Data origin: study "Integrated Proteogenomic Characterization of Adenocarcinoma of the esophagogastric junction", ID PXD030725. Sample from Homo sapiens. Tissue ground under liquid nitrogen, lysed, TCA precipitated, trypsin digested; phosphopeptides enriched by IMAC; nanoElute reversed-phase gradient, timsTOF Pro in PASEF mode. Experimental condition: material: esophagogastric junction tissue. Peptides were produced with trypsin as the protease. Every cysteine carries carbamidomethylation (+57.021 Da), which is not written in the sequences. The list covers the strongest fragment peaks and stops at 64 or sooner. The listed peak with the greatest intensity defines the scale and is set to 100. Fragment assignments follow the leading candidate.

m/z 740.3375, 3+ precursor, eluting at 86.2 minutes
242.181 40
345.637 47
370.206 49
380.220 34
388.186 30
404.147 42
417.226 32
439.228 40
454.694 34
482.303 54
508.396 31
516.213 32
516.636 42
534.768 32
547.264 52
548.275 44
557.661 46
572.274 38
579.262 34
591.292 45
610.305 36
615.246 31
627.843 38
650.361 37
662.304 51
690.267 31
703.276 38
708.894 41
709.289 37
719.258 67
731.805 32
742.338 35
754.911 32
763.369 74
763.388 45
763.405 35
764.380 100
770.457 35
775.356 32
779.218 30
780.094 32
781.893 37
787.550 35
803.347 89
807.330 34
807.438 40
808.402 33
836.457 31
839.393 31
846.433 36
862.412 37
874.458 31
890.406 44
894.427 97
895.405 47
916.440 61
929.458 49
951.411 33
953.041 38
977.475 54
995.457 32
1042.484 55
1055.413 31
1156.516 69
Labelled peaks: 763.388 [y7], 894.427 [y8 +M], 1156.516 [y10 +DF], 370.206 [b3 +LQQ], 690.267 [b5 +CC], 803.347 [b6 +I], 916.440 [b7 +L], 775.356 [a6]
Matches:
#1 LQQCCILFDFMDSVSDLK (90%)
PTMs: only the fixed ones
Molecular formula: C96H151N23O31S3
Theoretical neutral mass: 2218.0108 Da
Precursor mass error: -9.1 ppm
Intensity explained: 17%
Bonds covered: 7 of 17
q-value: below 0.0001
Order not shown by the fragments: L1-Q3, D9-F10, D12-K18